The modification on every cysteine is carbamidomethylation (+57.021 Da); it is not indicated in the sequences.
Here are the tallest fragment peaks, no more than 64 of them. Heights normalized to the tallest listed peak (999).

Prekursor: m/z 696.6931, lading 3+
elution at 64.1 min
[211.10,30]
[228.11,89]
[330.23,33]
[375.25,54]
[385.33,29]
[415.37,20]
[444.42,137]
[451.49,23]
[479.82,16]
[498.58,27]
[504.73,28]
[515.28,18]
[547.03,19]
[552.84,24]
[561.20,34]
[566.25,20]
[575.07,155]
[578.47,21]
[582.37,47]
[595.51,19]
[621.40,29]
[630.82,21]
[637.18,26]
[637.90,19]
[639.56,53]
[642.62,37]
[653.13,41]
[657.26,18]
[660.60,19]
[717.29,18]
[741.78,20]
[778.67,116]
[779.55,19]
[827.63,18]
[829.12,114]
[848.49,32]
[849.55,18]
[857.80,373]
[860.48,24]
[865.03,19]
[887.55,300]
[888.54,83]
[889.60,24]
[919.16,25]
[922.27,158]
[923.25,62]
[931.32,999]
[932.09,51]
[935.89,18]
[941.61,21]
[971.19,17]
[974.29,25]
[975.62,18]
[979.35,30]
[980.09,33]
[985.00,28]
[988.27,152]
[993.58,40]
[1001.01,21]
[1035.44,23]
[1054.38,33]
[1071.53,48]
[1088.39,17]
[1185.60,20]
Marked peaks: 887.55 [y8]; 444.42 [y8++]; 582.37 [y10++ +YI]; 639.56 [y11++ +N]; 778.67 [y13++ +YD]; 829.12 [y14++ +T]; 857.80 [y15++ +G]; 931.32 [y16++ +F]; 988.27 [y17++ +N]; 228.11 [b2 +IN]; 375.25 [b3 +F]; 922.27 [y16-H2O++]; 211.10 [b2-NH3]; 888.54 [y8 isotope]
Putative peptide: INFGTYDNYIPVSELSKK
Certainty: 99%
Chemical formula: C96H146N22O30 | Cleavages seen: 8 of 17 | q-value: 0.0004 | Taxon: Sus scrofa | Order not fixed by the main ion series: Y6-D7, Y9-I10, P11-K18

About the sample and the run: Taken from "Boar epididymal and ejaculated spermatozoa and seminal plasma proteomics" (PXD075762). The sample material stems from Sus scrofa domesticus. Sample details: strain: Pietrain; material: epididymal spermatozoa; health: mature fertile; fraction: gel band 19; extract: SDS extraction, SDS-PAGE in-gel tryptic digest. enzyme=trypsin. Data were collected with CID fragmentation on LTQ Orbitrap Velos. Expect fragment mass errors of up to 0.5 m/z.